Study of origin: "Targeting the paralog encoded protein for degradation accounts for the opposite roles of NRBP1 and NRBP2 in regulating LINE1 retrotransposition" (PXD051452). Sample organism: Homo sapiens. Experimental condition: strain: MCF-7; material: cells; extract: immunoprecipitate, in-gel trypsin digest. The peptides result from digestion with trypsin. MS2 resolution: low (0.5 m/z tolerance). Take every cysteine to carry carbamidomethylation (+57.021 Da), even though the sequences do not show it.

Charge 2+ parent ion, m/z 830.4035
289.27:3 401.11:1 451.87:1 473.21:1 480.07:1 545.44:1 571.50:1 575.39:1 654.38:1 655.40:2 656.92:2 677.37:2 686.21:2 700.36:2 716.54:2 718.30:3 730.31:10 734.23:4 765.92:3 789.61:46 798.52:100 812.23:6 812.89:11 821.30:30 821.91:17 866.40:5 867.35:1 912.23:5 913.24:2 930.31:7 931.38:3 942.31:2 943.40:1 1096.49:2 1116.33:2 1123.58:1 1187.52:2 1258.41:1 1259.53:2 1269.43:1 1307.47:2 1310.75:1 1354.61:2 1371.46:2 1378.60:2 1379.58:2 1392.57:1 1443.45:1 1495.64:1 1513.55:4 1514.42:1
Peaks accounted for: {"289.27": "y3", "730.31": "y8", "942.31": "y10", "1259.53": "y13", "765.92": "y15++", "718.30": "b6", "930.31": "b8", "1371.46": "b13", "700.36": "b6-H2O", "798.52": "b7-NH3", "912.23": "b8-H2O", "821.30": "parent-H2O++", "931.38": "b8 iso1", "943.40": "y10 iso1"}
Candidates: {"ERDLGM(ox)PDGEAALAAK": 0.99}
Modified residues: oxidation on M6
Chemical formula: C68H114N20O26S
Intensity explained: 56%
Backbone bonds with an ion: 5 of 15